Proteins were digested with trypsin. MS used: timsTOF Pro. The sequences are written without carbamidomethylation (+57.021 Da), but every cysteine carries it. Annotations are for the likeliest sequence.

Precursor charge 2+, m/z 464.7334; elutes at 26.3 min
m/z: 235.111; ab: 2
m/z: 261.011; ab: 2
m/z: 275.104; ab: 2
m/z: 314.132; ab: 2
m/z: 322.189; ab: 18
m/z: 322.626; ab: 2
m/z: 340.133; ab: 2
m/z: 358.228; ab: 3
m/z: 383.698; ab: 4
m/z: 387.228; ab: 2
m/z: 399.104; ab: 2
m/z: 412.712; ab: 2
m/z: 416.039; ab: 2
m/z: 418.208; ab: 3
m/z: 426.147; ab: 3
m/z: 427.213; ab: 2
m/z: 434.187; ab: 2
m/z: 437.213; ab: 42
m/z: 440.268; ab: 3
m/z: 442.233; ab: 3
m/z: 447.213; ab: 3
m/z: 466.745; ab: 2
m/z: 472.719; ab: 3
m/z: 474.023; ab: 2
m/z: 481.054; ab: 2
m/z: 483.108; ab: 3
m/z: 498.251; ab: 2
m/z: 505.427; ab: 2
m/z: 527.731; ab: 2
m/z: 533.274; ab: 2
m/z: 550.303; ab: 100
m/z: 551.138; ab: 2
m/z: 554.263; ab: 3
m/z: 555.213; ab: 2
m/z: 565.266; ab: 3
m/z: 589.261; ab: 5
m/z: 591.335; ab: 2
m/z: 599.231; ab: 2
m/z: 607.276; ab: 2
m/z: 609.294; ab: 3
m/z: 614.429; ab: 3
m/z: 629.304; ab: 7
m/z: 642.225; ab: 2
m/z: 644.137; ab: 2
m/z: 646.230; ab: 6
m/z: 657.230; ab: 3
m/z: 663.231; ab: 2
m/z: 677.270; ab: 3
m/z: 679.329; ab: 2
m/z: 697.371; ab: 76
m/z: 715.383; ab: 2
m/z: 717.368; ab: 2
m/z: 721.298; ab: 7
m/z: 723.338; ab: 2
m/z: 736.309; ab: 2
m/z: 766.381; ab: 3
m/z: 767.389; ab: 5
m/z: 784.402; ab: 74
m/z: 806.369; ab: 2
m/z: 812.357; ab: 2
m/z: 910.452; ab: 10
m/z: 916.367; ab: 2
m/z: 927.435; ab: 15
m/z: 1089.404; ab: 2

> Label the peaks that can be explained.
y2 +FR 322.189
y3 +D 437.213
y4 +I 550.303
y5 +F 697.371
y6 +S 784.402
b6 607.276
y4-NH3 533.274
y6-H2O^2 383.698
y7-H2O^2 427.213
b6-H2O 589.261
SF internal 235.111

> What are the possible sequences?
GSSFIDFR 99%